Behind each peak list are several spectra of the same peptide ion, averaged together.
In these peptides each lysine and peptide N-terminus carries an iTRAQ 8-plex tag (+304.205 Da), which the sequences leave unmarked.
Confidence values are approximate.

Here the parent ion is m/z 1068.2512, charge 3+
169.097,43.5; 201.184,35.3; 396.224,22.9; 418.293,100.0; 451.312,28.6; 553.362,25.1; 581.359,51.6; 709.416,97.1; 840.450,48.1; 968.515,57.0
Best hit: LYQMQQNGTLLFPAINVNDSVTK
Reliability: 90%
Elemental formula: C129[13C]14H232N36[15N]2O42S
Peak labels: 418.293 b1; 709.416 b3; 968.515 b5; 581.359 b2; 840.450 b4; 169.097 PA internal; 451.312 y1; 553.362 a2; 396.224 PAIN internal

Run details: Organism(s): Arabidopsis thaliana. The experiment used HCD for fragmentation.